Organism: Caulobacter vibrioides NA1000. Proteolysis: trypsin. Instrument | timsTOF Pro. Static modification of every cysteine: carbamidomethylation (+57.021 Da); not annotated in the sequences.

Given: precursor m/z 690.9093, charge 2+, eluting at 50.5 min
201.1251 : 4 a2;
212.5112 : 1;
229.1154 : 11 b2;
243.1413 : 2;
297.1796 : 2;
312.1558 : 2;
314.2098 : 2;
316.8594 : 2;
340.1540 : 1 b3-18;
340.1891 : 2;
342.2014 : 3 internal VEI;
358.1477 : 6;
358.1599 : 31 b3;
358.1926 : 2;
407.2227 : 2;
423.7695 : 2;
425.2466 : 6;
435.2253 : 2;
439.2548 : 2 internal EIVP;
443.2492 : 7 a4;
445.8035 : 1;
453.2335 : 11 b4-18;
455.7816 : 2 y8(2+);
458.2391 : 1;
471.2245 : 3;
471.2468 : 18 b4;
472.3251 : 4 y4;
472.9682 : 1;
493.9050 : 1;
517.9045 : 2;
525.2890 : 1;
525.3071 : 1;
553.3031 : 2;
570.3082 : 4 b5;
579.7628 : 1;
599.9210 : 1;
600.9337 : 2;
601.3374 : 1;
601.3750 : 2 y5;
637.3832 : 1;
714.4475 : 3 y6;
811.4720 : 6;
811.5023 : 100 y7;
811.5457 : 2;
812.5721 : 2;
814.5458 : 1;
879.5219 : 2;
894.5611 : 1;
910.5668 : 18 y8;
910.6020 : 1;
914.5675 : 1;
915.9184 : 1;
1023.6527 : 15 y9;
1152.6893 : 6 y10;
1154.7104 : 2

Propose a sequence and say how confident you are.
{"EVEIVPLEVVVR": "high"}

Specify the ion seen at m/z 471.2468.
The peak at m/z 471.2468 is assigned to b4, which represents the first 4 residues (EVEI), charge 1+.

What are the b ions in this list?
b2, b3, b4 and b5.

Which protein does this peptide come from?
Phosphoribosylaminoimidazole-succinocarboxamide synthase 1 (purC1, Q9A5F9), residues 84 to 95.